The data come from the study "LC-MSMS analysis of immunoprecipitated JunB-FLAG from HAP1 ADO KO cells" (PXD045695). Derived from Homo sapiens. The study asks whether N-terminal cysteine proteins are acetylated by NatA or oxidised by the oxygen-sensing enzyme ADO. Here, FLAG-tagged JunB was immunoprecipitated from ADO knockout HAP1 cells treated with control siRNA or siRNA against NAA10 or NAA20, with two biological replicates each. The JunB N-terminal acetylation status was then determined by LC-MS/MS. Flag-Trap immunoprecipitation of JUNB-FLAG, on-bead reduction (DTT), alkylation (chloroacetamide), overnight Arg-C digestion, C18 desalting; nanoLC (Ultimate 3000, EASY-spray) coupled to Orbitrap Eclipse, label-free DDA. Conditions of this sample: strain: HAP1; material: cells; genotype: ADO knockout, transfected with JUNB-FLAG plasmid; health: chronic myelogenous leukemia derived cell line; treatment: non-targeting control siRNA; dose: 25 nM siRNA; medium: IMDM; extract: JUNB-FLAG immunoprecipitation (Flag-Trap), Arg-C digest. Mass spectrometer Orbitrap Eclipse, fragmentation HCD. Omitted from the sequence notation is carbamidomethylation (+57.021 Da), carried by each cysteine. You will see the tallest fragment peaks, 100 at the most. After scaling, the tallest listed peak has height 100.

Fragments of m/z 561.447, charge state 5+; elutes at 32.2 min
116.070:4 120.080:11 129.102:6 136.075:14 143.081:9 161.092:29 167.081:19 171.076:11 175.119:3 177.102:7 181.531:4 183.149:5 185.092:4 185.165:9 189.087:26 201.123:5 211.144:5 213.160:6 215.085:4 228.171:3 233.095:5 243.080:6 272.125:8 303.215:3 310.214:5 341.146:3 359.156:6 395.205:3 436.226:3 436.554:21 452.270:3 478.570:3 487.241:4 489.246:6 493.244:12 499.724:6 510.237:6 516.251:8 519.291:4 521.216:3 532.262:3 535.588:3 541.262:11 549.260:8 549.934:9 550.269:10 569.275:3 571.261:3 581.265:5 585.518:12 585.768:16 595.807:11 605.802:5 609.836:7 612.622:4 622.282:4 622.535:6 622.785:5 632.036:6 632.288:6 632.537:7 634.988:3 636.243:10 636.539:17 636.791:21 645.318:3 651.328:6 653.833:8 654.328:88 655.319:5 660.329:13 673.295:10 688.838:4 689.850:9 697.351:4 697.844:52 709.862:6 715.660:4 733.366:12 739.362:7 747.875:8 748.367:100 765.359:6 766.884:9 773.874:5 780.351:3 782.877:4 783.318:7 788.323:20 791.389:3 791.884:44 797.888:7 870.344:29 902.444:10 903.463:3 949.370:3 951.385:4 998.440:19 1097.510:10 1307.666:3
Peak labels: 175.119 is y(1); 303.215 is y(2); 519.291 is y(4); 452.270 is y(7)(2+); 609.836 is y(9)(2+); 689.850 is y(10)(2+); 733.366 is y(11)(2+); 489.246 is y(11)(3+); 797.888 is y(12)(2+); 532.262 is y(12)(3+); 715.660 is y(16)(3+); 780.351 is y(18)(3+); 243.080 is b(2)-H2O; 233.095 is a(2); 120.080 is imm F; 136.075 is imm Y
Suggested sequence: EMGFGHYEEEESCWEKQKSEKR
Est. probability: 90%
Also possible: none found
Modified residues: only the fixed ones
Calculated mass: 2802.2014 Da
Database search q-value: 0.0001
Protein match: Peptidyl-prolyl cis-trans isomerase-like 4 (PPIL4, Q8WUA2)
Residues: 414-435
Neutral mass: 2802.199 Da
Order not shown by the fragments: E1-F4, G5-H6, Y7-E10, W14-E15, K16-K18, S19-E20
Apparently also in the isolation window: DGYDYDGYR (2+), giving 395.205 is y(3); 673.295 is y(5); 788.323 is y(6); 951.385 is y(7)